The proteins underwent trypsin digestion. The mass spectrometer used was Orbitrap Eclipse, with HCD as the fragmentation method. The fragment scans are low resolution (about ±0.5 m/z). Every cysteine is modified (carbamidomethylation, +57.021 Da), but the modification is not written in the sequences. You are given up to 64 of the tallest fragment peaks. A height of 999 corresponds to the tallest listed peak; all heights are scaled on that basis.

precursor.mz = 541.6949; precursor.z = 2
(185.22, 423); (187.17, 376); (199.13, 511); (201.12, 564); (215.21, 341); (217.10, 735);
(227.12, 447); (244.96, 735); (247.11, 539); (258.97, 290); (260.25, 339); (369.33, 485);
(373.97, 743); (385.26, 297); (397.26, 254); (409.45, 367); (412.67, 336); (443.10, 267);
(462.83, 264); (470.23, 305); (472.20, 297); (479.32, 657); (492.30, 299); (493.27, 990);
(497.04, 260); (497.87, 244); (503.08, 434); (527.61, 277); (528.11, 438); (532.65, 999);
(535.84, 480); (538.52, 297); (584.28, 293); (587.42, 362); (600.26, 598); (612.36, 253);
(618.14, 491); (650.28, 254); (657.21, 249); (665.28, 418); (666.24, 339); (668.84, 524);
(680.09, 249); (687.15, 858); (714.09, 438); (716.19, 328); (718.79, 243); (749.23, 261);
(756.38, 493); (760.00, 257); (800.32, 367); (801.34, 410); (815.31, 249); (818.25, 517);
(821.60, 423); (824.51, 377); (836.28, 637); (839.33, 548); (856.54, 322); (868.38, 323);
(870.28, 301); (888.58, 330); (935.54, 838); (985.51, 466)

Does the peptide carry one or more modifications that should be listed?
No, there is none to report.

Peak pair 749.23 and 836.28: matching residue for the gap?
Here the gap is 87.05, a match for serine (S) with its residue mass of 87.03.

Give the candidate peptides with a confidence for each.
DEEEDMSLD (confidence 98%)

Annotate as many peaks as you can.
247.11 y(2); 244.96 b(2); 373.97 b(3); 503.08 b(4); 618.14 b(5); 749.23 b(6); 836.28 b(7); 217.10 a(2); 532.65 prec-H2O²⁺

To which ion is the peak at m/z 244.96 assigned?
Ion b(2) is the peak at m/z 244.96: the first 2 residues (DE), charge 1+.

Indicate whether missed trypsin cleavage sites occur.
The peptide contains none.

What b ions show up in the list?
b2, b3, b4, b5, b6 and b7.